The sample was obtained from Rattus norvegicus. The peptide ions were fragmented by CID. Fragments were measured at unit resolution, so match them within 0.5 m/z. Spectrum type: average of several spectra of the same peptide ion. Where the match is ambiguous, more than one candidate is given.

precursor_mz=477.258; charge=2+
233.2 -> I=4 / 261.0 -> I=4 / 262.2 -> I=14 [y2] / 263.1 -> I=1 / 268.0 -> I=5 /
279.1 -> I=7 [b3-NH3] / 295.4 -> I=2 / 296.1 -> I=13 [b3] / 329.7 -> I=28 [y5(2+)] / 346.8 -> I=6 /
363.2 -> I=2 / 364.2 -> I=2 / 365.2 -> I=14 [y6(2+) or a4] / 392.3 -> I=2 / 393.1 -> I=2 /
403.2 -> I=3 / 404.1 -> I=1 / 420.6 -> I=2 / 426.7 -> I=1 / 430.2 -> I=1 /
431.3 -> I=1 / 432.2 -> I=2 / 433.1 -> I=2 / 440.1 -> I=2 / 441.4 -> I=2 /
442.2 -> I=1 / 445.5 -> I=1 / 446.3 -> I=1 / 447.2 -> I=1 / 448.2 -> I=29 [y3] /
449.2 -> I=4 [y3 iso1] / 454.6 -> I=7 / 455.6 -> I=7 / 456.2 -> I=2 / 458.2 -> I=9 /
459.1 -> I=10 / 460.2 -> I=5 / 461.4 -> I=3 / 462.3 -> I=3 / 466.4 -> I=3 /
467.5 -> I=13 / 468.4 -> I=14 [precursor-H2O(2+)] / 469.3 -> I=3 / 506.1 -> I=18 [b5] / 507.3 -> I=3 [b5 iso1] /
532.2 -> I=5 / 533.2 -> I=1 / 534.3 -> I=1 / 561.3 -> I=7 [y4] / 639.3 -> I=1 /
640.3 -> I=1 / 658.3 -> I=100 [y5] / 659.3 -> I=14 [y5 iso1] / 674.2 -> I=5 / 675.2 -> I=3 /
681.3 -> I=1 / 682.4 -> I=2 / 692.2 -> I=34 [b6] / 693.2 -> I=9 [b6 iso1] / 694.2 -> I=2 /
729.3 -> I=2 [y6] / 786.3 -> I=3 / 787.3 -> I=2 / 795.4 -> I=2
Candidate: Q[Gln->pyro-Glu]LAPIWDK (99%)
Modified residues: cyclisation to pyroglutamate on Q1; Monoisotopic mass: 952.5018 Da; Cleavages seen: 5 of 7; Protein match: Protein disulfide-isomerase (P4hb, P04785); Species: Rattus norvegicus; Stretches of unproven order: Q1-L2, D7-K8